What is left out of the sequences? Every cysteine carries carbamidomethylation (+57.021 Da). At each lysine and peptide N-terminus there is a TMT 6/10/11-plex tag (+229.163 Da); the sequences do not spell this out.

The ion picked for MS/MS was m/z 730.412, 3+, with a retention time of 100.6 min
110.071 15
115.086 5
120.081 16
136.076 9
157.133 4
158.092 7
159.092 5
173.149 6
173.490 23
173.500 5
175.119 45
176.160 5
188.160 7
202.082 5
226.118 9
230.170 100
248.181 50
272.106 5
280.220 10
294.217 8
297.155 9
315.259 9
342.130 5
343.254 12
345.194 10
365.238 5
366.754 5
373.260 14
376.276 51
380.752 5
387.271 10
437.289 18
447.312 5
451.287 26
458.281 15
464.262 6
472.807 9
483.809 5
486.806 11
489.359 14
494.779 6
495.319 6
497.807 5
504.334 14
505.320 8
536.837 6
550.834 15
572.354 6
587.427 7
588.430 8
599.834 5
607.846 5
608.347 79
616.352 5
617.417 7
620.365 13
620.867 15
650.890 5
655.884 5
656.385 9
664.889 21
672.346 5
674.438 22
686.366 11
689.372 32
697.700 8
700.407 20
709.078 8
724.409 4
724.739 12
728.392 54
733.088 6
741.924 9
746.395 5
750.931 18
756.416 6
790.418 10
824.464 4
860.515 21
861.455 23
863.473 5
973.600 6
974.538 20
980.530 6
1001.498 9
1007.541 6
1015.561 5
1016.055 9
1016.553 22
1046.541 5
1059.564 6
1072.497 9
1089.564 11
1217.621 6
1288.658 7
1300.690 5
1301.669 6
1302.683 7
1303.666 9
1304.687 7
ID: KWQAQDLATPQAFAR
Certainty: high, 99%
Lower-ranked matches: none
Mods: only the fixed ones
Intensity explained: 43%
Bond coverage: 10 of 14
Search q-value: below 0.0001
Neutral mass: 2188.214 Da
Order not shown by the fragments: W2-Q3, P10-Q11, A12-A14
Identified fragments:
m/z 120.081: F immonium
m/z 158.092: y1-NH3
m/z 159.092: W immonium
m/z 175.119: y1
m/z 230.170: intact tag
m/z 294.217: b1^2
m/z 297.155: int. PQA
m/z 451.287: b3^2
m/z 464.262: y4
m/z 486.806: b4^2
m/z 550.834: b5^2
m/z 587.427: b1
m/z 599.834: b6-NH3^2
m/z 608.347: b6^2
m/z 655.884: b7-H2O^2
m/z 656.385: b7-H2O^2+i
m/z 664.889: b7^2
m/z 672.346: y6-NH3
m/z 689.372: y6
m/z 700.407: b8^2
m/z 724.409: parent-H2O^3
m/z 724.739: parent-NH3^3
m/z 741.924: b9-H2O^2
m/z 750.931: b9^2
m/z 790.418: y7
m/z 861.455: y8
m/z 974.538: y9
m/z 1089.564: y10
m/z 1217.621: y11
m/z 1288.658: y12

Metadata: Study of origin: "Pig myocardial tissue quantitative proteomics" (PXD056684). Organism(s): Sus scrofa domesticus. Conditions of this sample: strain: Large White; material: myocardial tissue. Proteolytic enzyme: trypsin. Measured on Orbitrap Fusion (HCD).